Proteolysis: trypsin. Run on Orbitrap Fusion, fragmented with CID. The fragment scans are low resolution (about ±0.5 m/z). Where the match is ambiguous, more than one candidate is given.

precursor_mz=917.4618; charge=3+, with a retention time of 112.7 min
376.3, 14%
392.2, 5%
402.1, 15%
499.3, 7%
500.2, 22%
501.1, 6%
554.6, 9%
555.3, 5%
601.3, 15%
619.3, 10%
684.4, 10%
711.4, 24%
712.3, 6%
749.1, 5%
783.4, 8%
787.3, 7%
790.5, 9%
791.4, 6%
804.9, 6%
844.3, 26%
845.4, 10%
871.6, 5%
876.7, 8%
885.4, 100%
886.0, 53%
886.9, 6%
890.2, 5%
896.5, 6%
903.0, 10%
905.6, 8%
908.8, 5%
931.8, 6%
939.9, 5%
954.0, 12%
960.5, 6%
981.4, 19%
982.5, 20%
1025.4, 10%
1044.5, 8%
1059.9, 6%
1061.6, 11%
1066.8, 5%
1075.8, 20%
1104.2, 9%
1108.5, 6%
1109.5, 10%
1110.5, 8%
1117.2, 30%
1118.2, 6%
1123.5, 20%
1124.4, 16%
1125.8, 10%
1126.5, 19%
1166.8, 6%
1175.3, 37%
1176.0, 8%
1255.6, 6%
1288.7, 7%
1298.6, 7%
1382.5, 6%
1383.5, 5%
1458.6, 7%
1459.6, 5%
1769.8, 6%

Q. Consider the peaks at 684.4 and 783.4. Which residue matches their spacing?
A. A difference of 99.0 is observed; it matches valine (V), residue mass 99.1.

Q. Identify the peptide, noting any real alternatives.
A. {"(tmt)-GDPANVEITELC(cam)IQHGWTPGNGR": "strong"}

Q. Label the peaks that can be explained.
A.
- 402.1: b2
- 500.2: y5
- 501.1: y5+i
- 555.3: y10^2
- 601.3: y6
- 684.4: b5
- 783.4: b6
- 787.3: y7
- 844.3: y8
- 845.4: y8+i
- 885.4: b14^2
- 954.0: b15^2
- 981.4: y9
- 982.5: b16^2
- 1025.4: b8
- 1075.8: b17^2
- 1108.5: b9-H2O
- 1109.5: y10
- 1110.5: y10+i
- 1117.2: b18-H2O^2
- 1125.8: b18^2
- 1126.5: b9 or y20^2
- 1175.3: y21^2
- 1255.6: b10
- 1288.7: b22^2
- 1382.5: y12
- 1383.5: y12+i
- 1769.8: b14

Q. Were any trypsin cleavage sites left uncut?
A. No missed sites.

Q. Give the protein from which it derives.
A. Nitric oxide synthase 3 (NOS3, P29474), residues 263 to 285.